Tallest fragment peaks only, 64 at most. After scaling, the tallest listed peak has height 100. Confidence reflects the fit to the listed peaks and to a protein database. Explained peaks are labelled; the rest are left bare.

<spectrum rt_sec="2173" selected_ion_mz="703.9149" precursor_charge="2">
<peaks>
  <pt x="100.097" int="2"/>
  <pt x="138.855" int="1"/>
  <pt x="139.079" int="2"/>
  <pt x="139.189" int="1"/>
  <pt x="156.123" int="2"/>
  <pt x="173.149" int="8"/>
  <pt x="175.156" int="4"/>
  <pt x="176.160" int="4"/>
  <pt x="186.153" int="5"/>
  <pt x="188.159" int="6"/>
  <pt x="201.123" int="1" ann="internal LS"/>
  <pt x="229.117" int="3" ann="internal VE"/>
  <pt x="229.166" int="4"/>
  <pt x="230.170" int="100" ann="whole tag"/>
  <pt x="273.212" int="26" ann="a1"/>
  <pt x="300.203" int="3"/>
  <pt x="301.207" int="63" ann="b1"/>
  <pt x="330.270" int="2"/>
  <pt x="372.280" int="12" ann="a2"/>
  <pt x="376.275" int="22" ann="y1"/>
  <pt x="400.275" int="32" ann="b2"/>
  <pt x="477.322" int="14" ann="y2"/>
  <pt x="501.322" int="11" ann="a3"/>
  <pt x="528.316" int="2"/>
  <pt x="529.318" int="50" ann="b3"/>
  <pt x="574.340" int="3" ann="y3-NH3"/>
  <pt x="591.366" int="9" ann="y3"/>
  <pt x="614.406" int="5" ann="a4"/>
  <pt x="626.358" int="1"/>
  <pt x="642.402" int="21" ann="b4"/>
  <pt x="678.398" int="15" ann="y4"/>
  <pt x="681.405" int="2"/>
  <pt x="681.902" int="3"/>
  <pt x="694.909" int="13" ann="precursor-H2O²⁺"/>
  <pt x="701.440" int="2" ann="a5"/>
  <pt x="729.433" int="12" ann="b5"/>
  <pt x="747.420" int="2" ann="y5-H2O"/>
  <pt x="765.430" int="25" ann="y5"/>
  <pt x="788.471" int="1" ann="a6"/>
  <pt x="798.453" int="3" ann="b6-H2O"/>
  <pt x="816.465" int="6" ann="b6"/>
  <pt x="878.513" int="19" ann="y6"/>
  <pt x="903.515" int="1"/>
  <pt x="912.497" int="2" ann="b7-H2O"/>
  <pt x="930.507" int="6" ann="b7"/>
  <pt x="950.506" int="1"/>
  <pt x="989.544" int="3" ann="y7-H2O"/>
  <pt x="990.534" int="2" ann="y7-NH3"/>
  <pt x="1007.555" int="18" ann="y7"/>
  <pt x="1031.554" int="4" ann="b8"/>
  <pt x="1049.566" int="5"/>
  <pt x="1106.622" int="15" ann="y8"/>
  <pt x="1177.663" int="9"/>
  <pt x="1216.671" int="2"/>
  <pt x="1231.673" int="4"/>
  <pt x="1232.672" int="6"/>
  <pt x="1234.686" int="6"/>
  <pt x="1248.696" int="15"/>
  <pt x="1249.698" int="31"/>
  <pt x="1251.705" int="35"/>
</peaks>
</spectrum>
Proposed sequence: (+229.16)-AVELSSNTK(+229.16) (0.99)
Elemental formula: C55[13C]8H109N13[15N]2O20; Calculated mass: 1405.8182 Da; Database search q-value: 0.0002; Source protein: Transketolase (TKTL2, A0A669DGC0); Taxon: Oreochromis niloticus; Neutral mass: 1405.815 Da; Residues the ladder does not order: none

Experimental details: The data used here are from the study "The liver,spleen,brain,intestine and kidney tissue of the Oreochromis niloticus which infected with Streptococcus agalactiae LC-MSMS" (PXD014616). The sample was obtained from Oreochromis niloticus niloticus. Experimental condition: fraction: 10. The proteins had been digested by trypsin. The measurements used Q Exactive as the mass spectrometer and HCD for fragmentation.